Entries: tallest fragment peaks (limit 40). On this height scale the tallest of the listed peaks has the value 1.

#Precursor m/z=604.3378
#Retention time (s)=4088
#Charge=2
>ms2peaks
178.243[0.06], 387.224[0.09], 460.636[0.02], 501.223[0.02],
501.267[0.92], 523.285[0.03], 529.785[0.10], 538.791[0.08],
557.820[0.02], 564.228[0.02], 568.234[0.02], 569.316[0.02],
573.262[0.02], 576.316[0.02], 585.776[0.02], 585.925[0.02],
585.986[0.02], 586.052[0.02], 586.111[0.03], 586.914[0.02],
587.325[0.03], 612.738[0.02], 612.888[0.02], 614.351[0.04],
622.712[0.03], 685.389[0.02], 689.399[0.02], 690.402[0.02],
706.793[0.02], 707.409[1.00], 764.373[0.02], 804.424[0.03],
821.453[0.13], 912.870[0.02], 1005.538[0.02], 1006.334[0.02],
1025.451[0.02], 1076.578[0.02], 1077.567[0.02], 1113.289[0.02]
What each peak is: 387.224 is y4; 501.267 is y5; 523.285 is b5; 576.316 is b6-H2O; 614.351 is y6; 685.389 is y7; 689.399 is b7-H2O; 707.409 is b7; 804.424 is b8-NH3; 821.453 is b8; 1005.538 is b10; 1076.578 is b11
Possible sequences:
1. SPPQLALNPSAL 99%
Modifications: none | Molecular formula: C54H90N14O17 | Calculated monoisotopic mass: 1206.6608 Da | Intensity explained: 77% | Backbone bonds with an ion: 6 of 11 | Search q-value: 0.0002 | Order not shown by the fragments: S1-L5, P9-S10

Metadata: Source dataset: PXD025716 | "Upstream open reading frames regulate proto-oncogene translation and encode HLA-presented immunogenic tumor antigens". The sample was obtained from Homo sapiens. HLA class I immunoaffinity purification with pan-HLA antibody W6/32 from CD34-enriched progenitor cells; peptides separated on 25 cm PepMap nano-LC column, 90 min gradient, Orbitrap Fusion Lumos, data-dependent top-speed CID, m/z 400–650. Conditions of this sample: material: CD34-enriched hematopoietic progenitor cells from mobilized blood; clinical group: benign (no hematological malignancy); extract: HLA class I peptides (W6/32 immunoaffinity); method: nano-LC-MS/MS, Orbitrap Fusion Lumos, CID, positive. A protease was not used on the sample before the peptides were measured. Ions fragmented via CID.